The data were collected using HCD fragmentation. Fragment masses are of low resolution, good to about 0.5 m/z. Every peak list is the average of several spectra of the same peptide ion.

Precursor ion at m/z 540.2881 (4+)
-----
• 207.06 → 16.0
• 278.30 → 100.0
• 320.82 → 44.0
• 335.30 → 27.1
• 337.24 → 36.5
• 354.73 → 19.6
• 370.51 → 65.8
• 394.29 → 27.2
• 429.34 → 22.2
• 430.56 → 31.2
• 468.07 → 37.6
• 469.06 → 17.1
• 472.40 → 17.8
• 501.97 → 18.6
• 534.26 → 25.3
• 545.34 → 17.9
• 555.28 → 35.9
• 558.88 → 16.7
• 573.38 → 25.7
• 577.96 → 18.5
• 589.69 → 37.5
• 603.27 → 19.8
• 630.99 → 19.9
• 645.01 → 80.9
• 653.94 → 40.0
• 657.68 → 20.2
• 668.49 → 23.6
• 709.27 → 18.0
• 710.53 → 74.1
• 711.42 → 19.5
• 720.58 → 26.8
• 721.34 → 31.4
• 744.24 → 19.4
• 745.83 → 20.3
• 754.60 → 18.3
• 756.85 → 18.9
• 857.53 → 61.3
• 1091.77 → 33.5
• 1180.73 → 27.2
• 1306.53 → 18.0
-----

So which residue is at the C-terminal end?
Arginine, R.

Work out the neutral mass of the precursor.
2157.123 Da; that is (m/z − 1.00728) times 4.

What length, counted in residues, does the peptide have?
Number of residues: 19.

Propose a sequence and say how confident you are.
{"RGHFGLALQSYAHFTSPIR": "secure"}

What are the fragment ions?
278.30 → b5^2
645.01 → y11-H2O^2
710.53 → y12^2
370.51 → b7^2
857.53 → y7
653.94 → y11^2
589.69 → y10^2
555.28 → b5
1091.77 → y9
720.58 → y6
573.38 → y5
534.26 → b10^2
668.49 → b6
429.34 → y7^2
745.83 → y13^2
1306.53 → y11
472.40 → y4